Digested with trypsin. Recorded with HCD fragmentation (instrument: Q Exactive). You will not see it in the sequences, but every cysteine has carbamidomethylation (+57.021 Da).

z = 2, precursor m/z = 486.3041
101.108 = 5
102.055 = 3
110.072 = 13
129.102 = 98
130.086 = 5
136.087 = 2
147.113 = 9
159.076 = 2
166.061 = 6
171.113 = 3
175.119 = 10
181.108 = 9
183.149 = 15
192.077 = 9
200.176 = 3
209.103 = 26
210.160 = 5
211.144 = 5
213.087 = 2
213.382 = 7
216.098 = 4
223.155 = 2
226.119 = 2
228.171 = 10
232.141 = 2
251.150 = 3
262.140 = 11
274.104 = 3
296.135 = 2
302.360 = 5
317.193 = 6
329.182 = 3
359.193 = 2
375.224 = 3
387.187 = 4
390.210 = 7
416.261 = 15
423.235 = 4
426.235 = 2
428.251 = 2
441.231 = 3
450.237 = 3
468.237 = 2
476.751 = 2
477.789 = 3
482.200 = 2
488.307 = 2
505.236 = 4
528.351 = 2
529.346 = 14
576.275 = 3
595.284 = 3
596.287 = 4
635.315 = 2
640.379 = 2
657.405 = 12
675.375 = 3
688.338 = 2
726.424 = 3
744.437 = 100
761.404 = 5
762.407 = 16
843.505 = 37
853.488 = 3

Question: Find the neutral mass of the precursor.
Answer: The neutral mass is 970.594 Da, from (m/z − 1.00728) × 2.

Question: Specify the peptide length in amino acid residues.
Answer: 9 amino acid residues.

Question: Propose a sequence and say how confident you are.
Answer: KVSQIVAAR
Certainty: 99%

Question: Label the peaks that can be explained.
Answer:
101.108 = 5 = a1
102.055 = 3 = ?
110.072 = 13 = ?
129.102 = 98 = ?
130.086 = 5 = ?
136.087 = 2 = ?
147.113 = 9 = ?
159.076 = 2 = ?
166.061 = 6 = ?
171.113 = 3 = VA internal
175.119 = 10 = y1
181.108 = 9 = ?
183.149 = 15 = ?
192.077 = 9 = ?
200.176 = 3 = a2
209.103 = 26 = ?
210.160 = 5 = b2-H2O
211.144 = 5 = b2-NH3
213.087 = 2 = ?
213.382 = 7 = ?
216.098 = 4 = SQ internal
223.155 = 2 = ?
226.119 = 2 = ?
228.171 = 10 = b2
232.141 = 2 = ?
251.150 = 3 = ?
262.140 = 11 = ?
274.104 = 3 = ?
296.135 = 2 = ?
302.360 = 5 = ?
317.193 = 6 = y3
329.182 = 3 = SQI internal
359.193 = 2 = ?
375.224 = 3 = ?
387.187 = 4 = ?
390.210 = 7 = ?
416.261 = 15 = y4
423.235 = 4 = ?
426.235 = 2 = b4-NH3
428.251 = 2 = VSQI internal
441.231 = 3 = ?
450.237 = 3 = ?
468.237 = 2 = ?
476.751 = 2 = ?
477.789 = 3 = prec-NH3++
482.200 = 2 = ?
488.307 = 2 = ?
505.236 = 4 = ?
528.351 = 2 = ?
529.346 = 14 = y5
576.275 = 3 = ?
595.284 = 3 = ?
596.287 = 4 = ?
635.315 = 2 = ?
640.379 = 2 = y6-NH3
657.405 = 12 = y6
675.375 = 3 = ?
688.338 = 2 = ?
726.424 = 3 = y7-H2O
744.437 = 100 = y7
761.404 = 5 = ?
762.407 = 16 = ?
843.505 = 37 = y8
853.488 = 3 = ?
Probable co-eluting peptide: AHSADIIDK, charge 2, m/z 485.25; its peaks: y1 147.113, b2 209.103, y2 262.140, b3 296.135, y3 375.224, b5 482.200, y4 488.307, b6 595.284, y7 761.404